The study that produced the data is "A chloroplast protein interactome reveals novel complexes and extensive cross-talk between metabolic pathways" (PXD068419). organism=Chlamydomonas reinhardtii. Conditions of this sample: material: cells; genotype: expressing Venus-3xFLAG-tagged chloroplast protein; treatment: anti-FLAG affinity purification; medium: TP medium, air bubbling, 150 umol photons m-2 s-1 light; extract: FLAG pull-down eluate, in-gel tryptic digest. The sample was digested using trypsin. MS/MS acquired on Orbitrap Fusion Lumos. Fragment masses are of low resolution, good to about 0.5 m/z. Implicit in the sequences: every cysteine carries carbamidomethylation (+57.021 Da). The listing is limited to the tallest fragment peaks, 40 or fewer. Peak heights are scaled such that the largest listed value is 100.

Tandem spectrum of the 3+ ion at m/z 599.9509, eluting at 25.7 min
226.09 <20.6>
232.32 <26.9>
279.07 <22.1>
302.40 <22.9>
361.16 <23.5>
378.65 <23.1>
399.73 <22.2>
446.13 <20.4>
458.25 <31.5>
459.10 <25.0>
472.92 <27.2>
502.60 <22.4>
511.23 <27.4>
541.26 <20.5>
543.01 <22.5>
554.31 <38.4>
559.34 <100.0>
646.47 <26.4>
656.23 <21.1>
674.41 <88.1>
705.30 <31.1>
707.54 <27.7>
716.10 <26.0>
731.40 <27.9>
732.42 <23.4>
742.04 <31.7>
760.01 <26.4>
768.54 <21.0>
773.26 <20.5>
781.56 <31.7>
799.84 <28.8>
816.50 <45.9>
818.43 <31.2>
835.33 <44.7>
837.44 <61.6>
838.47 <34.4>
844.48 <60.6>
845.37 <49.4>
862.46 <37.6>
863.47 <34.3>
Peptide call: EADGRYGLVYDTPEGR
Conf.: 0.99
Close rivals: none close
Molecular formula: C77H116N22O28
Calculated monoisotopic mass: 1796.8329 Da
Precursor mass error: -1.2 ppm
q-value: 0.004
Species: Chlamydomonas reinhardtii
Neutral mass: 1796.831 Da
Fragment annotation: 232.32 y2; 361.16 y3; 458.25 y4; 511.23 b5-H2O; 541.26 y5-H2O; 559.34 y5; 674.41 y6; 731.40 b7-H2O; 742.04 y13 2+; 799.84 y14 2+; 835.33 y15 2+; 837.44 y7; 838.47 y7 iso1; 862.46 b8